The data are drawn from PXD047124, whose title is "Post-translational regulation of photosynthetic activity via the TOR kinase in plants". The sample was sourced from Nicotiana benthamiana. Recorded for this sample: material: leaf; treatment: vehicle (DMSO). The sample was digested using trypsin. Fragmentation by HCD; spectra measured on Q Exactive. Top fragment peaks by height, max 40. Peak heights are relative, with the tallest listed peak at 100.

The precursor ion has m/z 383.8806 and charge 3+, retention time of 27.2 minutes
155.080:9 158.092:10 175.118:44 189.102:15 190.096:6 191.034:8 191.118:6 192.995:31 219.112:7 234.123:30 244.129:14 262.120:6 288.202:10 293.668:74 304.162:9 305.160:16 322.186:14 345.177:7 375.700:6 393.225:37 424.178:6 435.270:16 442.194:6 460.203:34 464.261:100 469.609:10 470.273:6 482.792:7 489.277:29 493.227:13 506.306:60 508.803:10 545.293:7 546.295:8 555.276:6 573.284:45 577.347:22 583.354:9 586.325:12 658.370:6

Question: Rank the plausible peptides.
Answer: KDTDILAAFR - 0.99

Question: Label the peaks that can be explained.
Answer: 175.118 y1, 322.186 y2, 393.225 y3, 464.261 y4, 577.347 y5, 244.129 b2, 345.177 b3, 460.203 b4, 573.284 b5, 158.092 y1-NH3, 305.160 y2-NH3, 442.194 b4-H2O, 555.276 b5-H2O, 545.293 a5, 191.118 int(AF-CO), 219.112 int(AF)

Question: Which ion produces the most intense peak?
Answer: The peak at m/z 464.261 is the ion y4, which here means the last 4 residues (AAFR), charge 1+.

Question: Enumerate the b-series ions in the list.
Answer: b2, b3, b4 and b5.